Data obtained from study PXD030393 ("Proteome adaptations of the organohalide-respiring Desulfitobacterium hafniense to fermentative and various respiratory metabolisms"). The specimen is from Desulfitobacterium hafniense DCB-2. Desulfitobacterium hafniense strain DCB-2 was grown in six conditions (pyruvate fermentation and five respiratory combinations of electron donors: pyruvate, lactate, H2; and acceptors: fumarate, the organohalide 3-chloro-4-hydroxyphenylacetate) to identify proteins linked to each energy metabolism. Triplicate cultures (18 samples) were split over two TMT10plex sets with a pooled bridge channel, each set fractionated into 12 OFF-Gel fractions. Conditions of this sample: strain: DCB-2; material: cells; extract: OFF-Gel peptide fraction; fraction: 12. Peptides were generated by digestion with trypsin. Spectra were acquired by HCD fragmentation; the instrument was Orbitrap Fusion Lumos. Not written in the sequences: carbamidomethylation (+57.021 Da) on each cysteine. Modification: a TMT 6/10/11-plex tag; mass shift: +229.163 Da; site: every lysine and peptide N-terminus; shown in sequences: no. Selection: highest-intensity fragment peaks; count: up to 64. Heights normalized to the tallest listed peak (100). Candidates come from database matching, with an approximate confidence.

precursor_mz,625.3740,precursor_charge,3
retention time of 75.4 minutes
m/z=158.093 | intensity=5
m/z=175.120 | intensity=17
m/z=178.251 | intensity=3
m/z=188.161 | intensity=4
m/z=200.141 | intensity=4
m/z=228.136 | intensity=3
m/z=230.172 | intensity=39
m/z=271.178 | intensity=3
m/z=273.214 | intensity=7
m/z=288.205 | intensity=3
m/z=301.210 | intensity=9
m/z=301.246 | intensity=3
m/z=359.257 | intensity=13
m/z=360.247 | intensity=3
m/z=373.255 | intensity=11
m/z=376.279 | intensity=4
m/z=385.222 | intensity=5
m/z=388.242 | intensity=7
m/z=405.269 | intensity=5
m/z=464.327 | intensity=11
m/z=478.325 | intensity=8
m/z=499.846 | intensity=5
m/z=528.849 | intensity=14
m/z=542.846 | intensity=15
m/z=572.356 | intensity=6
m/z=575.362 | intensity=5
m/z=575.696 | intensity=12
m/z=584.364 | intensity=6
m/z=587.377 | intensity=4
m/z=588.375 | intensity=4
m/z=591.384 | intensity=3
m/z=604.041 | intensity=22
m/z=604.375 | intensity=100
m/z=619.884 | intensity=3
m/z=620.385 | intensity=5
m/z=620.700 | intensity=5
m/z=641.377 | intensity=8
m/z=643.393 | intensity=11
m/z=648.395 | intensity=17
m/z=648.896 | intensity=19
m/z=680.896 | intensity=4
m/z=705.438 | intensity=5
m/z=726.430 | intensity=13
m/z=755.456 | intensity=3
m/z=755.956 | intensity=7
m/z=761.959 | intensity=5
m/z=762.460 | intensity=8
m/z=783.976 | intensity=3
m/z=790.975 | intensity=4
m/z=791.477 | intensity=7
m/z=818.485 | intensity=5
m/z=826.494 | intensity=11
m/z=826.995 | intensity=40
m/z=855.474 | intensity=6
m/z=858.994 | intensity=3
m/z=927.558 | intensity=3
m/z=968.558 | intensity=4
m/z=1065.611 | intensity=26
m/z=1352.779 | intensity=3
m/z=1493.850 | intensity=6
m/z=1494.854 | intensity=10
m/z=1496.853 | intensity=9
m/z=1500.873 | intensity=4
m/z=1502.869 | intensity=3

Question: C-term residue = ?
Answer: R (arginine).

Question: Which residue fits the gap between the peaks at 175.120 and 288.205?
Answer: Subtraction gives 113.085, which matches the residue mass of leucine or isoleucine (L/I) (113.084).

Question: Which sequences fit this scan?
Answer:
1) ASKPLEM[+15.9949]AGINLR - almost certain, 99%

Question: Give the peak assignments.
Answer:
- 158.093: y1-NH3
- 175.120: y1
- 230.172: tag ion
- 271.178: y2-NH3
- 273.214: a1
- 288.205: y2
- 301.210: b1
- 360.247: a2
- 373.255: b3^2
- 385.222: y3-NH3
- 388.242: b2
- 478.325: b5^2
- 542.846: b6^2
- 572.356: y5
- 604.041: prec-CH4SO^3
- 643.393: y6
- 726.430: y7-CH4SO
- 855.474: y8-CH4SO
- 968.558: y9-CH4SO
- 1065.611: y10-CH4SO

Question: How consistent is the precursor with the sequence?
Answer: +7.5 ppm, based on a calculated m/z of 625.3693.